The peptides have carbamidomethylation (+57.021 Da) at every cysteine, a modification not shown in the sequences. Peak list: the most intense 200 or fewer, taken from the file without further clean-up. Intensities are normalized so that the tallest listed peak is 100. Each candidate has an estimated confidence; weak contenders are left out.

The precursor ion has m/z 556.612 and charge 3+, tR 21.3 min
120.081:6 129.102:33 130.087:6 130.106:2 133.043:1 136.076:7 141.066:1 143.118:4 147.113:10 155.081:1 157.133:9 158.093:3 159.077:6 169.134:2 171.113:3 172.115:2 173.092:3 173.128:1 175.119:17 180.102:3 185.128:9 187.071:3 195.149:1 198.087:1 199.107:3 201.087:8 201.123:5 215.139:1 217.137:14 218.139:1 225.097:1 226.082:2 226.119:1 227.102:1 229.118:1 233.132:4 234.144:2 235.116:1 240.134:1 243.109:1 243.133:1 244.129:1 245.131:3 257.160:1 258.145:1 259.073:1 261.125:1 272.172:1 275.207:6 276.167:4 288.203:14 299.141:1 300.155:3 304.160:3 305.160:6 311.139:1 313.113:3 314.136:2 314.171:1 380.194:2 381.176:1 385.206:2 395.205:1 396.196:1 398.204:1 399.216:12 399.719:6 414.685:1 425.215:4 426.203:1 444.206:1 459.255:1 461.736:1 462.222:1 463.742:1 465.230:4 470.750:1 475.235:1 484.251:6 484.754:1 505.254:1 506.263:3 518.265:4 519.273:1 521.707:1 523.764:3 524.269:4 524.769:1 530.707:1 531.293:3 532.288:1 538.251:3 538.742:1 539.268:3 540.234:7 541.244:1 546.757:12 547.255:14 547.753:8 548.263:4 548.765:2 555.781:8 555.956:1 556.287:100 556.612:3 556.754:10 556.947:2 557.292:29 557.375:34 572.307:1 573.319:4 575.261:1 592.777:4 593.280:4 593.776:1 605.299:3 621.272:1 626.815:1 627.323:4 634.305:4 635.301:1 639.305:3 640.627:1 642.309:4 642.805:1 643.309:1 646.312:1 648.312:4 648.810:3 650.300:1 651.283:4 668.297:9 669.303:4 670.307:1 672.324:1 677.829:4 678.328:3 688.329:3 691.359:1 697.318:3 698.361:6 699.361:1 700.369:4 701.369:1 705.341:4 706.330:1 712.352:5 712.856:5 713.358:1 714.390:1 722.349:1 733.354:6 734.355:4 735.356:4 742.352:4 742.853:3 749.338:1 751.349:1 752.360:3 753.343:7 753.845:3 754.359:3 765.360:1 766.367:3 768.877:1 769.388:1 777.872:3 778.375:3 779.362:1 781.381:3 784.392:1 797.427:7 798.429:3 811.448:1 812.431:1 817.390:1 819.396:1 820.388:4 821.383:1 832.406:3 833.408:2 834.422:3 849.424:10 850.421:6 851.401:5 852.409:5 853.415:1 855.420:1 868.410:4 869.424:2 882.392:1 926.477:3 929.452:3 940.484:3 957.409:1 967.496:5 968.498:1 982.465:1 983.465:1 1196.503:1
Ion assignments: 175.119 y1 +R; 288.203 y2 +L; 967.496 y8; 484.251 y8 2+; 592.777 y10 2+ +GC; 642.309 y11 2+ +V; 677.829 y12 2+ +A; 742.352 y13 2+ +E; 777.872 y14 2+ +A; 185.128 b2 +LA; 314.171 b3 +E; 385.206 b4 +A; 158.093 y1-NH3; 157.133 a2; 556.612 prec 3+; 133.043 imm. C(cam); 484.754 y8 2+ iso1; 556.947 prec 3+ iso1; 593.280 y10 2+ iso1; 593.776 y10 2+ iso2; 642.805 y11 2+ iso1; 643.309 y11 2+ iso2; 678.328 y12 2+ iso1; 742.853 y13 2+ iso1; 778.375 y14 2+ iso1; 968.498 y8 iso1
Sequence: LAEAVGCPHDKSDLR
P(correct): 99%
Elemental formula: C69H114N22O24S; Calculated monoisotopic mass: 1666.8097 Da; Backbone bonds with an ion: 8 of 14; Source protein: Acetylcholinesterase (A0A7M7LV41); Location: 376-390; Organism: Nasonia vitripennis

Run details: Biological source: Nasonia vitripennis. The digest was prepared with trypsin. The instrument in this experiment was Q Exactive HF.